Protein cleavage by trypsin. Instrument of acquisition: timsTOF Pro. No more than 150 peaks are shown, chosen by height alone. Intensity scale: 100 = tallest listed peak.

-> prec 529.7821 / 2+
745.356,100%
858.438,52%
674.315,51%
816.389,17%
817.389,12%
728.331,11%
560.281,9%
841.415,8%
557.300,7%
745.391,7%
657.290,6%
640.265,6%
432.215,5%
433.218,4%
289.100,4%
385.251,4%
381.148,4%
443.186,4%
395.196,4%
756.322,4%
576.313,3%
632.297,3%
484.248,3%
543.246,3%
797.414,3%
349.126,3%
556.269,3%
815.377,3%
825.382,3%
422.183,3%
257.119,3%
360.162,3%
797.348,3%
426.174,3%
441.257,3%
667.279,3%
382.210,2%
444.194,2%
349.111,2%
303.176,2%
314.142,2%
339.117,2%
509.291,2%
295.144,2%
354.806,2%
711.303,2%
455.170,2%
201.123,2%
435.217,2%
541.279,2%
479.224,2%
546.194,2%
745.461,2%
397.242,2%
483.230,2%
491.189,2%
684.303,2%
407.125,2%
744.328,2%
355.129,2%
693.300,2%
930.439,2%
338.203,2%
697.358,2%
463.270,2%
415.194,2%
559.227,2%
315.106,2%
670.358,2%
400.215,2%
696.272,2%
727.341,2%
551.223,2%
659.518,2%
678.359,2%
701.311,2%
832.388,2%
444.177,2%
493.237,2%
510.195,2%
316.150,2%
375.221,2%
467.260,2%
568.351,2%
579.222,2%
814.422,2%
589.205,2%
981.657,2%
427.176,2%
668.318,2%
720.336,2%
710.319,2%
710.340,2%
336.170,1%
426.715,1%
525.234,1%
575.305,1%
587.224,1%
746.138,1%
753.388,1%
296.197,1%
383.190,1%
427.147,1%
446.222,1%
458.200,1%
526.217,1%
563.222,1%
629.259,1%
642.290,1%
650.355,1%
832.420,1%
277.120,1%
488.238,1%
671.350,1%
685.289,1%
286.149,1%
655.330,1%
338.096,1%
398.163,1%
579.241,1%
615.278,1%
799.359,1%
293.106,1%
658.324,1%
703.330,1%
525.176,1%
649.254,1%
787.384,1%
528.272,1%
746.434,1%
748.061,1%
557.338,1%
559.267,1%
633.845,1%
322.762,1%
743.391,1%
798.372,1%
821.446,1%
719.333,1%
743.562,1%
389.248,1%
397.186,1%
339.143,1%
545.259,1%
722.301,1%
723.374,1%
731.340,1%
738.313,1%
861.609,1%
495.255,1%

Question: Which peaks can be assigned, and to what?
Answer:
| m/z | ion |
|---|---|
| 201.123 | b2+ |
| 286.149 | y2-NH3+ |
| 296.197 | b3-H2O+ |
| 303.176 | y2+ |
| 314.142 | ANQ internal |
| 385.251 | b4+ |
| 415.194 | y3-NH3+ |
| 432.215 | y3+ |
| 443.186 | ANQE internal |
| 543.246 | y4-NH3+ |
| 560.281 | y4+ |
| 657.290 | y5-NH3+ |
| 674.315 | y5+ |
| 727.341 | y6-H2O+ |
| 728.331 | y6-NH3+ |
| 745.356 | y6+ |
| 841.415 | y7-NH3+ |
| 858.438 | y7+ |

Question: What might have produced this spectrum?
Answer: SLIANQEQR, probability 0.99